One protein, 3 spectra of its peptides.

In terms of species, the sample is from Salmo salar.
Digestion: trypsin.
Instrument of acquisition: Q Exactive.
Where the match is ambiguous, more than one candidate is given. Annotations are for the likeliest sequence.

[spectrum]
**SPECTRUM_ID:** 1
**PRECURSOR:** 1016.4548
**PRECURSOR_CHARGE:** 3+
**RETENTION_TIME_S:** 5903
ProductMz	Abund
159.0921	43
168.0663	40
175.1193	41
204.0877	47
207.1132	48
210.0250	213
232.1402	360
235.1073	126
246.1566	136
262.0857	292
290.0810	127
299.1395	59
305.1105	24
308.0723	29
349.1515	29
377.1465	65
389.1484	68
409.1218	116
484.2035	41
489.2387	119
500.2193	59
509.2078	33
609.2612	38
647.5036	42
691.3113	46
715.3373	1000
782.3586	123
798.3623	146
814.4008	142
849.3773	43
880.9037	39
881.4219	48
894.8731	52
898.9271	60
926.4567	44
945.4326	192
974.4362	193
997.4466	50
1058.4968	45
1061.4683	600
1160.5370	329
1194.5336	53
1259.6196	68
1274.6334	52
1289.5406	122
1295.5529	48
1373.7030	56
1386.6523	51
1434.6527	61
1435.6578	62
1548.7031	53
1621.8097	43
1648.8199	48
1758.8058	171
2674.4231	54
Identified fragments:
175.1193  y1
232.1402  y2
489.2387  y5
715.3373  y7
814.4008  y8
974.4362  y9
1061.4683  y10
1160.5370  y11
1758.8058  y16
262.0857  b2
409.1218  b3
1289.5406  b11
894.8731  b15 2+
290.0810  internal C(+57.02)E
308.0723  internal C(+57.02)M(+15.99)
389.1484  internal C(+57.02)EV
484.2035  internal PEAAD
500.2193  internal PIC(+57.02)E
159.0921  imm. W
Ranking:
  TC(+57.02)M(+15.99)VSGWSNHLPIC(+57.02)EVVSC(+57.02)VPEAADGR (99%)

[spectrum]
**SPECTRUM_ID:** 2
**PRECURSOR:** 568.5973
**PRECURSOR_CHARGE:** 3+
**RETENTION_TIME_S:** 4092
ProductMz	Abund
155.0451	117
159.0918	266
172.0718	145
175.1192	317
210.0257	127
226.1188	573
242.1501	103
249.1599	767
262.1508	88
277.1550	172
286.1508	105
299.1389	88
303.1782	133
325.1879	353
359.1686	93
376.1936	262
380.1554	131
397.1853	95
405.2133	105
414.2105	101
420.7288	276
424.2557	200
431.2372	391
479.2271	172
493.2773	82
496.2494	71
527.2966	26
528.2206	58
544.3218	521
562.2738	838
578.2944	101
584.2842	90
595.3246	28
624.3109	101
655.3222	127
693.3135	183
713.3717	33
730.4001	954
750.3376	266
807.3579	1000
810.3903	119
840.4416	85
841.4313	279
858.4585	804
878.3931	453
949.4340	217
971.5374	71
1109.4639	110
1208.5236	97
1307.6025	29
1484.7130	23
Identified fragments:
175.1192  y1
262.1508  y2
376.1936  y3
562.2738  y4
693.3135  y5
750.3376  y6
807.3579  y7
878.3931  y8
949.4340  y9
1109.4639  y10
1208.5236  y11
1307.6025  y12
172.0718  b2
397.1853  b4
496.2494  b5
595.3246  b6
359.1686  y3-NH3
155.0451  b2-NH3
380.1554  b4-NH3
479.2271  b5-NH3
578.2944  b6-NH3
226.1188  internal PQ
325.1879  internal PQV
424.2557  internal PQVV
584.2842  internal PQVVC(+57.02)
655.3222  internal PQVVC(+57.02)A
159.0918  imm. W
Ranking:
  GNPQVVC(+57.02)AAGGMWNSR (99%)
Probable co-eluting peptide: YLQWIQQR (2+, m/z 567.81): b2 277.1550, y2 303.1782, b3 405.2133, y3 431.2372, y4 544.3218, y5 730.4001, y6 858.4585, y7 971.5374

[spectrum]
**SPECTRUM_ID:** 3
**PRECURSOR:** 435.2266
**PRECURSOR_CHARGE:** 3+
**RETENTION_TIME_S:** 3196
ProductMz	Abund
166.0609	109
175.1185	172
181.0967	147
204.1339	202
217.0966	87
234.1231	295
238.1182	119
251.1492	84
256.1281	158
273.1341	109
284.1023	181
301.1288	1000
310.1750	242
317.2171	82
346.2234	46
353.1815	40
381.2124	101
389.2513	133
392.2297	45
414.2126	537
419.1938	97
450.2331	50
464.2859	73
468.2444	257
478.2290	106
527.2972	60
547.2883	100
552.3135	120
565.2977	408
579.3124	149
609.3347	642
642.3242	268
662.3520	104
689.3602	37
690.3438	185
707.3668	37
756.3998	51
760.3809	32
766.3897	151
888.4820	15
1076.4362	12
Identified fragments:
310.1750  y2
381.2124  y3
468.2444  y4
565.2977  y5
662.3520  y6
301.1288  b2
414.2126  b3
527.2972  b4
642.3242  b5
450.2331  y4-H2O
547.2883  y5-H2O
273.1341  a2
238.1182  internal PSA-H2O
251.1492  internal HI
256.1281  internal PSA
353.1815  internal PPSA
419.1938  internal PSAY
Ranking:
  YHILDPPSAYK (99%)

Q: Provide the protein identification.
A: Complement factor H (cfhl5, A0ABM3CBB4).

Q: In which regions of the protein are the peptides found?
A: TCMVSGWSNHLPICEVVSCVPEAADGR (146-172), GNPQVVCAAGGMWNSR (204-219), YHILDPPSAYK (324-334).

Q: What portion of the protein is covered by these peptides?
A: Of 415 residues, they cover 54 (13%).